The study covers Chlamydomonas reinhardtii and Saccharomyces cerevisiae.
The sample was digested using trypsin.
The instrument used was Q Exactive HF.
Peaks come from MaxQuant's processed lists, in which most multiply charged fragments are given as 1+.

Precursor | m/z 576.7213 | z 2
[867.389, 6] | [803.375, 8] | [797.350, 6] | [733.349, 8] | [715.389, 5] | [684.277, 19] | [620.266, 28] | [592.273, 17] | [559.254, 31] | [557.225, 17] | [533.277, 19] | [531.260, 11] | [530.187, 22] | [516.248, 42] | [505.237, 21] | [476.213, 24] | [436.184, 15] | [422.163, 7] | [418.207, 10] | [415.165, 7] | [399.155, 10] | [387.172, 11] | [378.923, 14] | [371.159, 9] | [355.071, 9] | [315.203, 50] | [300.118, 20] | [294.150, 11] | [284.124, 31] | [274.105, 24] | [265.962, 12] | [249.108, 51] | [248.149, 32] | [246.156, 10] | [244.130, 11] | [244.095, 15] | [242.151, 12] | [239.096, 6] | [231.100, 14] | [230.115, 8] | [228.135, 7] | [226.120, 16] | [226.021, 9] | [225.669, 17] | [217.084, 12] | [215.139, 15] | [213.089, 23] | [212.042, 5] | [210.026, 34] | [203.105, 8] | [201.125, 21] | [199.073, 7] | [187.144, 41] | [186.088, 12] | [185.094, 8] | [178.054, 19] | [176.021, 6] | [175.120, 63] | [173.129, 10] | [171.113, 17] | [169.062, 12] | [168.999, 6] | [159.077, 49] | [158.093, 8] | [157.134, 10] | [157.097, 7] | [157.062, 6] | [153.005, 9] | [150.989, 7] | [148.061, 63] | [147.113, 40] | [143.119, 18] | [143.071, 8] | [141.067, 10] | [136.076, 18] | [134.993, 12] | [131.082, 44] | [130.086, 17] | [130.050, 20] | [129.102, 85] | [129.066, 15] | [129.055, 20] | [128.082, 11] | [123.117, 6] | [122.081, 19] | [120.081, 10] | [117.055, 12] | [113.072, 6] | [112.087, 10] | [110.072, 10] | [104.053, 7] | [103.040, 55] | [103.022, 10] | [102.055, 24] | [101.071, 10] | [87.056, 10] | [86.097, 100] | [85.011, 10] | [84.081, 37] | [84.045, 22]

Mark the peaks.
148.061 -> y1; 249.108 -> y2; 159.077 -> b2; 274.105 -> b3; 371.159 -> b4; 557.225 -> b6; 130.050 -> y1-H2O; 231.100 -> y2-H2O; 141.067 -> b2-H2O; 131.082 -> a2; 84.045 -> immonium E-H2O; 102.055 -> immonium E; 104.053 -> immonium M

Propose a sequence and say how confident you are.
SADPDAMDTTE
Certainty: high
Lower-ranked matches: nothing close